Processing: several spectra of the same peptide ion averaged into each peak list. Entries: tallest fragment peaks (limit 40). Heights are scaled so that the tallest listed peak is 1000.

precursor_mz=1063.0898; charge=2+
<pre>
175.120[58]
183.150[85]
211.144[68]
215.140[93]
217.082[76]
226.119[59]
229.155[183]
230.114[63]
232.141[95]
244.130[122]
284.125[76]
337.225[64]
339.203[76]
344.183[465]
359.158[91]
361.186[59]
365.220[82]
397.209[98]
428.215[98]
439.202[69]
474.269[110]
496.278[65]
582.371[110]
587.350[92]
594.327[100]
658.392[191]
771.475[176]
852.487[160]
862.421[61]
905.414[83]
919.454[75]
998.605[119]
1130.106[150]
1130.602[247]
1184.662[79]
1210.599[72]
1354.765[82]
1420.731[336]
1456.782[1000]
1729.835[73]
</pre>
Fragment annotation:
  175.120 y1+
  232.141 y2+
  244.130 a3+
  361.186 y3+
  474.269 y4+
  587.350 y5+
  658.392 y6+
  771.475 y7+
  998.605 y9+
  1184.662 y11+
  1456.782 y14+
Peptide matches:
1. EAARLKGNTGENLLALLEGR (0.99)
Modified residues: none | Calculated monoisotopic mass: 2124.1651 Da | Residues the ladder does not order: E1-K6, G7-T9, G10-E11, N12-L13

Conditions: The biological source of the sample is Escherichia coli. Fragmentation type: HCD.